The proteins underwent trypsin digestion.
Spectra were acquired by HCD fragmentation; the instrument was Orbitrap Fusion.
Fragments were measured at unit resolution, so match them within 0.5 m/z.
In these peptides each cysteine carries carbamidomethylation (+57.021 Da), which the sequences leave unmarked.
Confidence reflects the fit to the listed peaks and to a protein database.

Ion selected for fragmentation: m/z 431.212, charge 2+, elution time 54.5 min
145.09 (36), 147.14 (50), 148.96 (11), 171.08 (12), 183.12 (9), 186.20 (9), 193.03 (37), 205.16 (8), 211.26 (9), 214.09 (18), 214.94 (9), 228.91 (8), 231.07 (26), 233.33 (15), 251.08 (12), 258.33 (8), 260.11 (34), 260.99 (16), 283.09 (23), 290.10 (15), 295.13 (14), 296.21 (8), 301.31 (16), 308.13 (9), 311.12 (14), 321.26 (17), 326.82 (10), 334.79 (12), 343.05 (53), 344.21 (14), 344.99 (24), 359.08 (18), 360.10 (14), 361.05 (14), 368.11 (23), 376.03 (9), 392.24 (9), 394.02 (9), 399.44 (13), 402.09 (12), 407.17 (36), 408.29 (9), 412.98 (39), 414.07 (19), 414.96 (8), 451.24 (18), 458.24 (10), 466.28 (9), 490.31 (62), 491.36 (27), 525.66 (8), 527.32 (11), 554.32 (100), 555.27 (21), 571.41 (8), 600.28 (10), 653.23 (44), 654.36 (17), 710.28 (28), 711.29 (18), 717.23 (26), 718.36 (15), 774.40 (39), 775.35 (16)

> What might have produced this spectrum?
SGYFM(ox)LK
Confidence: very high

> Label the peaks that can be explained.
554.32 -> y4 | 147.14 -> y1 | 774.40 -> y6 | 145.09 -> b2 | 407.17 -> y3 | 260.11 -> y2 | 717.23 -> y5 | 555.27 -> y4 iso1 | 775.35 -> y6 iso1 | 290.10 -> b3-H2O | 718.36 -> y5 iso1 | 308.13 -> b3 | 408.29 -> y3 iso1

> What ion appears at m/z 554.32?
That peak, m/z 554.32, is y4: the last 4 residues (FMLK), charge 1+.

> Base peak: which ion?
m/z 554.32 is labelled y4, which refers to the last 4 residues (FMLK), charge 1+.

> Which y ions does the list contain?
y1, y2, y3, y4, y5 and y6.